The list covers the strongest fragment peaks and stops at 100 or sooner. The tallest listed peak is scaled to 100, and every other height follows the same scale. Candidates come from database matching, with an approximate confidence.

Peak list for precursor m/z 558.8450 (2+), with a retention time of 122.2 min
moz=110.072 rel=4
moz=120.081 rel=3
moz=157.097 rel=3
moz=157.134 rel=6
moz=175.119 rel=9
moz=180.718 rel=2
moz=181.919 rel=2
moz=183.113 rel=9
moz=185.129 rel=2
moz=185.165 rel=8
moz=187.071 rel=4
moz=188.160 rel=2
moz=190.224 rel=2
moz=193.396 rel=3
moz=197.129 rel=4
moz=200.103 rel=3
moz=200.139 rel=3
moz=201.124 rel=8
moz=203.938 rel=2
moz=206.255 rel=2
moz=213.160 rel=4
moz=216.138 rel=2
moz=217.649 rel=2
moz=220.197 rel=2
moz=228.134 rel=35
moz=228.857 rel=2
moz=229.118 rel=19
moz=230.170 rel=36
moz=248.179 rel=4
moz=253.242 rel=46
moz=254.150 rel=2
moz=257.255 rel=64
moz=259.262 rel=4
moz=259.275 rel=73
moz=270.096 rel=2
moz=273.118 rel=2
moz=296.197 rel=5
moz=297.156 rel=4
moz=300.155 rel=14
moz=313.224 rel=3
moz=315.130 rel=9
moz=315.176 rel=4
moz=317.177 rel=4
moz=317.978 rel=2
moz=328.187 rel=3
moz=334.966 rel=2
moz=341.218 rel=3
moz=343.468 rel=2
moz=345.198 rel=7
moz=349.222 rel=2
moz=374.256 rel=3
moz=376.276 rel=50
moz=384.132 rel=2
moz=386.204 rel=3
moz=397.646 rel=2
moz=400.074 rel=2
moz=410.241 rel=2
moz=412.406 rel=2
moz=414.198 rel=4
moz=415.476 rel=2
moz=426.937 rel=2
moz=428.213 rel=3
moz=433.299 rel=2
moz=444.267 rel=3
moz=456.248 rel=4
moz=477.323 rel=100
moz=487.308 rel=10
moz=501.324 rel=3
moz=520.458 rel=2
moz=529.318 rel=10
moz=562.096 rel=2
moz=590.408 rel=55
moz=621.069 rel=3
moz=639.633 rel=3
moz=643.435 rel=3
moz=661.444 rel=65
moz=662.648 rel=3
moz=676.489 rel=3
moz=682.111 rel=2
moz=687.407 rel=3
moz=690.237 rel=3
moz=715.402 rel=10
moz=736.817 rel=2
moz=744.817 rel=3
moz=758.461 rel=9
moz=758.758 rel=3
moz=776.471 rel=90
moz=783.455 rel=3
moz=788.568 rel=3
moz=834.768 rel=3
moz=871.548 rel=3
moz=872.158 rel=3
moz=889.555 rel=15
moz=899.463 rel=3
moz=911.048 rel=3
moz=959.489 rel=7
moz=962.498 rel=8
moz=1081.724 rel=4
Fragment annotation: 477.323 [y2+], 776.471 [y5+], 661.444 [y4+], 590.408 [y3+], 376.276 [y1+], 230.170 [tag ion], 228.134 [b3+], 229.118 [internal-LD], 889.555 [y6+], 300.155 [internal-LDA], 758.461 [y5-H2O+], 201.124 [internal-LD-CO], 185.165 [internal-VL-CO], 157.134 [internal-AL-CO], 187.071 [internal-DA], 456.248 [b5+], 213.160 [internal-VL], 328.187 [internal-VLD], 200.139 [a3+], 871.548 [y6-H2O+], 341.218 [b4+], 157.097 [internal-GV], 643.435 [y4-H2O+], 313.224 [a4+], 185.129 [internal-AL]
Sequences that fit: {"AGVLDALTK(tmt)": 0.99}
Modifications: a TMT 6/10/11-plex tag on K9
Elemental formula: C47[13C]4H90N11[15N]O15
Precursor mass error: +0.1 ppm
Explained intensity: 56%
Organism: Mytilus galloprovincialis

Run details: The specimen is from Mytilus galloprovincialis. Sample conditions: run type: fraction series; material: gills; mixed conditions: control, solvent control (acetone) and TDCPP 10 µg/L at 7 and 28 days; extract: high pH reversed-phase peptide fraction; fraction: fraction 4. Proteins were subjected to digestion with trypsin. These spectra were measured on LTQ Orbitrap Elite.